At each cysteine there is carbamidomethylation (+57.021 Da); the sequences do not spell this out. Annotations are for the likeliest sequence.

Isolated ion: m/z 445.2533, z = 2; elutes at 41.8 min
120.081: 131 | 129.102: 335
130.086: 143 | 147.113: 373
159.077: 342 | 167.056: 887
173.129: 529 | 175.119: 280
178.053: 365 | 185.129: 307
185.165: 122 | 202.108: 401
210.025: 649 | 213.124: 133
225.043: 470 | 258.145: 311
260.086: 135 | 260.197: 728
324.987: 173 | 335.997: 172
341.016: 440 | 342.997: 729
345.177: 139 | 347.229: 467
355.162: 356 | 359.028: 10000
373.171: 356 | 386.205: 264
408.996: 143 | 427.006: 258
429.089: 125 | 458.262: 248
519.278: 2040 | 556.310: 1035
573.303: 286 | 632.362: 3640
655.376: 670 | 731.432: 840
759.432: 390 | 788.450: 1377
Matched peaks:
* 632.362 = y6
* 519.278 = y5
* 788.450 = y8
* 731.432 = y7
* 260.197 = y2
* 347.229 = y3
* 147.113 = y1
* 373.171 = int LGDS
* 159.077 = b2
* 129.102 = y1-H2O
* 258.145 = b3
* 130.086 = y1-NH3
* 260.086 = int GDS
Rank 1: TGVLGDSIK (secure)
Modifications: none | Calculated mass: 888.4916 Da | Cleavages seen: 7 of 8 | Protein: Large ribosomal subunit protein eL22 (CHLRE_07g357850v5, A8JI94) | Location: 53-61 | Neutral mass: 888.492 Da | Residues the ladder does not order: G5-D6

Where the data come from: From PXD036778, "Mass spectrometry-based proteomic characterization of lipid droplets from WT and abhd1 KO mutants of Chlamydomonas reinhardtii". Organism of origin: Chlamydomonas reinhardtii. Lipid droplets were isolated from nitrogen-starved Chlamydomonas reinhardtii wild type and two abhd1 insertional knockout mutants. Label-free proteomics compares the LD protein composition between the mutants and wild type, with three replicates each. Sample conditions: material: isolated lipid droplets; treatment: nitrogen starvation; genotype: abhd1-1 knockout. Proteins were subjected to digestion with trypsin. The instrument was Q Exactive HF.